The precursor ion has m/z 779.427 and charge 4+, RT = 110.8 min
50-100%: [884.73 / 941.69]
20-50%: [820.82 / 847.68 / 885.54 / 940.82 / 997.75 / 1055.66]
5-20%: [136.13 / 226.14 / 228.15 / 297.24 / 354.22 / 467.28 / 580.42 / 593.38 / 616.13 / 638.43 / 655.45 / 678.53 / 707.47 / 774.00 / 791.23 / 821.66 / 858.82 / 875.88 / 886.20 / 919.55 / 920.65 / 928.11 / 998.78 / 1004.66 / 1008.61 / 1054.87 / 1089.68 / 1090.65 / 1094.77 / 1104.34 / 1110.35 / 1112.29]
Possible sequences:
#1 GGTVLNIPQQLILPDTVHEGIVINSAEMR, probability 90%
PTMs: none | Molecular formula: C136H228N38O43S | Monoisotopic mass: 3113.6543 Da | Residues the ladder does not order: G1-N6, P8-Q10, P14-V17, H18-E19, G20-I21, V22-I23, S25-R29
Interpreted peaks: 593.38 = y5 | 707.47 = y6 | 354.22 = y6²⁺ | 919.55 = y8 | 1089.68 = y10 | 678.53 = y12²⁺ | 884.73 = y16²⁺ | 997.75 = y18²⁺ | 858.82 = y23³⁺ | 655.45 = b7 | 1008.61 = b10 | 638.43 = b7-NH3 | 1004.66 = b19-H2O²⁺ | 297.24 = b4-H2O or y5²⁺ | 1090.65 = y10 13C

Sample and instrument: Digestion: trypsin. Data were collected with HCD fragmentation on Orbitrap Fusion. Expect fragment mass errors of up to 0.5 m/z.